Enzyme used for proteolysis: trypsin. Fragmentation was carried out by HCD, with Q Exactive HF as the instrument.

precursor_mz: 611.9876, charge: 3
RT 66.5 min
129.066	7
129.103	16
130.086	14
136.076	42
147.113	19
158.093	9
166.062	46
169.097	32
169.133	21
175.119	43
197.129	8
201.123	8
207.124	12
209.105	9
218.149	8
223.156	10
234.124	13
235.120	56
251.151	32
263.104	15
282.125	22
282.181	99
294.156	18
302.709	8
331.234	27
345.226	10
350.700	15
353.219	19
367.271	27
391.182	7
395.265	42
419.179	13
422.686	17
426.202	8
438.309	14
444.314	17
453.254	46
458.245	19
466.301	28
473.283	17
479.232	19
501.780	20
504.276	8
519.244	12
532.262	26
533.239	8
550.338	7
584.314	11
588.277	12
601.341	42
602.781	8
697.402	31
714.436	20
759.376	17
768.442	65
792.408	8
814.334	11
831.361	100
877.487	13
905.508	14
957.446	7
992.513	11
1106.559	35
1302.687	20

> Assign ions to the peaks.
| m/z | ion |
|---|---|
| 136.076 | immonium Y |
| 158.093 | y1-17 |
| 175.119 | y1 |
| 223.156 | a2 |
| 251.151 | b2 |
| 345.226 | y3 |
| 419.179 | internal HSGH |
| 473.283 | y4 |
| 479.232 | b9^2+ |
| 532.262 | b5 |
| 584.314 | y5-17 |
| 601.341 | y5 |
| 697.402 | y6-17 |
| 714.436 | y6 |
| 792.408 | y14^2+ |
| 877.487 | y7 |
| 957.446 | b9 |
| 992.513 | y8 |
| 1106.559 | y9 |
| 1302.687 | y11 |

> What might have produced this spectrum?
IHSGHPVNDYIQQAVR, very strong, 99%

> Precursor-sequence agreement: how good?
Against the calculated m/z of 611.9833, the error is +7.0 ppm.

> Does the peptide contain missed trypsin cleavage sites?
None were missed.

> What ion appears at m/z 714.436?
The annotation at m/z 714.436 is y6, which stands for the last 6 residues (IQQAVR), charge 1+.